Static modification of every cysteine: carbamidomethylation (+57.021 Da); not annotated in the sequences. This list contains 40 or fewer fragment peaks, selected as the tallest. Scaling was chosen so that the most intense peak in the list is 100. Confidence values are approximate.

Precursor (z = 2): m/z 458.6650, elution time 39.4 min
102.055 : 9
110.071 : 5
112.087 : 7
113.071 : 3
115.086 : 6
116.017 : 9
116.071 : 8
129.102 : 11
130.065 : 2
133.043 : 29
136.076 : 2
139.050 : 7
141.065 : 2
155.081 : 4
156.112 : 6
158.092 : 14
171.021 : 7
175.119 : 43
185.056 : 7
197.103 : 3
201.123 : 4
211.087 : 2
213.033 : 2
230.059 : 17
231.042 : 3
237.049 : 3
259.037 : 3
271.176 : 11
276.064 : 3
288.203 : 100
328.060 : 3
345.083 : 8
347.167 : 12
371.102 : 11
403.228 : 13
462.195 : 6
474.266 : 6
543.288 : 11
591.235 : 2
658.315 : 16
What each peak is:
| m/z | ion |
|---|---|
| 175.119 | y1 |
| 288.203 | y2 |
| 403.228 | y3 |
| 474.266 | y4 |
| 276.064 | b2 |
| 158.092 | y1-NH3 |
| 271.176 | y2-NH3 |
| 543.288 | y5-H3PO4 |
| 658.315 | y6-H3PO4 |
| 345.083 | b3-H3PO4 |
| 133.043 | a1 |
| 112.087 | imm(R-NH3) |
Candidate: CDS[+79.9663]ADLR [99%]
Modifications: phosphorylation on S3 | Elemental formula: C31H54N11O17PS | Theoretical neutral mass: 915.3157 Da | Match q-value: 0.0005 | Protein: Bcl-2-associated transcription factor 1 (BCLAF1, Q9NYF8) | Residues: 688-694 | Species: Homo sapiens | Neutral mass: 915.315 Da | Order taken from the database: C1-D2

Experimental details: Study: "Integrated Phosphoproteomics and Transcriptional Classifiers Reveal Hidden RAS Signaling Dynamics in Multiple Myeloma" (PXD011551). Species: Homo sapiens. Cells lysed in guanidine HCl, trypsin digested, desalted on C18, phosphopeptides enriched by Fe3+-IMAC; nanoLC 3.5 h gradient on C18, Q Exactive Plus, data-dependent HCD, label-free. Sample details: health: multiple myeloma; strain: MM.1S; extract: phosphopeptide enrichment (Fe3+-IMAC). The digestion used trypsin. Acquired on Q Exactive Plus with HCD.